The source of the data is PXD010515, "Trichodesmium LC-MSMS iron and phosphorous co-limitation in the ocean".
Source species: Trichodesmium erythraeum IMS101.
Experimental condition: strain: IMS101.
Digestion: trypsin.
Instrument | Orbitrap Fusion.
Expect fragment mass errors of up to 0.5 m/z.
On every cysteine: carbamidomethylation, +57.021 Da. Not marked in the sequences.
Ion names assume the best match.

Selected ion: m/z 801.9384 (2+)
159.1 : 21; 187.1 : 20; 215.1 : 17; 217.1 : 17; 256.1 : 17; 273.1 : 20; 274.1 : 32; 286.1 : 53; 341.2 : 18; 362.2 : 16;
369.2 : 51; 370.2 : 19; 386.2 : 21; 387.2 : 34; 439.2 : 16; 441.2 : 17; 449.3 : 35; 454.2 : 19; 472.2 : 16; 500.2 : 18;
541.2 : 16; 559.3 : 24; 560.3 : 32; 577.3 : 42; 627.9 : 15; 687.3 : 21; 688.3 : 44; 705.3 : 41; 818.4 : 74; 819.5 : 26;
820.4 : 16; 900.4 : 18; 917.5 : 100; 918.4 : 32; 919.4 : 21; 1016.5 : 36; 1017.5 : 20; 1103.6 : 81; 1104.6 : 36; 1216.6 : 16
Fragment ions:
362.2  y3
449.3  y4
577.3  y5
705.3  y6
818.4  y7
917.5  y8
1016.5  y9
1103.6  y10
1216.6  y11
286.1  b3
387.2  b4
500.2  b5
560.3  y5-NH3
687.3  y6-H2O
688.3  y6-NH3
900.4  y8-NH3
369.2  b4-H2O
472.2  a5
559.3  a6 or y5-H2O
370.2  b4-H2O 13C
819.5  y7 13C
918.4  y8 13C
1017.5  y9 13C
1104.6  y10 13C
Leading candidate: LGDTLSVVIQQSNTK
Certainty: confident, 99%
Elemental formula: C68H119N19O25
Theoretical neutral mass: 1601.8625 Da
Matched intensity: 75%
Bonds covered: 10 of 14
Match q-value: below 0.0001
From protein: Peptidase M23B (Tery_1170, Q116P3)
Position in protein: 45-59
Species: Trichodesmium erythraeum
Precursor neutral mass: 1601.862 Da